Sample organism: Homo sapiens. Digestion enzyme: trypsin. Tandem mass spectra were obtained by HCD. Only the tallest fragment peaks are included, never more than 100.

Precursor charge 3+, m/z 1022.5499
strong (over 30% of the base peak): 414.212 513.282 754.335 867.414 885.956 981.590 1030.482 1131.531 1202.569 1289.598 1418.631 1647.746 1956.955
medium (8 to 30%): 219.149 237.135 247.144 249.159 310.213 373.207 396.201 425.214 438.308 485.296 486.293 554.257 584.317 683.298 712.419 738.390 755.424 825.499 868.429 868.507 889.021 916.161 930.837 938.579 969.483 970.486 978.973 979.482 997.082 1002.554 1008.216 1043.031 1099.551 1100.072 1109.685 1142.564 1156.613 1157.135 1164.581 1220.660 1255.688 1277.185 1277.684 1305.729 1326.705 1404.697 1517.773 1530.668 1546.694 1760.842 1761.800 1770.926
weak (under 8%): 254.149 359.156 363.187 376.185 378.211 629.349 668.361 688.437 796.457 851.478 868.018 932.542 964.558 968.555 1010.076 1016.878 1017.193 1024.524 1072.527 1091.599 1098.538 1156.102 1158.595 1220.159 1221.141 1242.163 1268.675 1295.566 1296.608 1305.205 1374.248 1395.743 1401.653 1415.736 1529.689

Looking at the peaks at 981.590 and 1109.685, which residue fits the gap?
For a gap of 128.095, the match is lysine (K), with residue mass 128.095.

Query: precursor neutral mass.
3064.628 Da, found by subtracting 1.00728 from the m/z and multiplying the difference by 3.

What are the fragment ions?
425.214 (y3 +YSR); 554.257 (y4 +E); 683.298 (y5 +E); 754.335 (y6 +A); 867.414 (y7 +I); 1030.482 (y8 +Y); 1131.531 (y9 +T); 1202.569 (y10 +A); 1289.598 (y11 +S); 1418.631 (y12 +E); 1546.694 (y13 +Q); 1647.746 (y14 +T); 1760.842 (y15 +L); 1956.955 (y17 +PV); 978.973 (y17++); 1043.031 (y18++ +K); 1099.551 (y19++ +I); 1156.102 (y20++ +I); 1277.185 (y22++ +AK[+43.0058]); 1326.705 (y23++ +V); 414.212 (b3 +YIH); 513.282 (b4 +V); 584.317 (b5 +A); 755.424 (b6 +K[+43.0058]); 378.211 (b6++); 868.507 (b7 +I); 981.590 (b8 +I); 1109.685 (b9 +K); 889.021 (b15++); 932.542 (b16++ +S); 1529.689 (y13-NH3); 970.486 (y17-NH3++); 1268.675 (y22-NH3++); 396.201 (b3-H2O); 738.390 (b6-NH3); 851.478 (b7-NH3); 964.558 (b8-NH3); 1010.076 (b18-NH3++); 1091.599 (b19-NH3++); 249.159 (a2); 1016.878 (precursor-NH3+++); 237.135 (int. HV); 310.213 (int. PVL); 359.156 (int. TQE); 438.308 (int. IKPV); 668.361 (int. PVLTQE); 979.482 (y17++ M+1); 1156.613 (y20++ M+1); 1277.684 (y22++ M+1)

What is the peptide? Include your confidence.
YIHVAK[+43.0058]IIKPVLTQESATYIAEEYSR
Confidence: near certain
Lower-ranked matches: none close

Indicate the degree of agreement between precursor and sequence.
The theoretical value, m/z 1022.5484, yields a relative error of +1.5 ppm.

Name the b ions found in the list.
b3, b4, b5, b6, b7, b8, b9, b15 and b16.

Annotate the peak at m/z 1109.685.
m/z 1109.685 = b9; the first 9 residues (YIHVAKIIK), charge 1+.

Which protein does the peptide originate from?
DNA replication licensing factor MCM3 (MCM3, P25205), residues 571 to 596.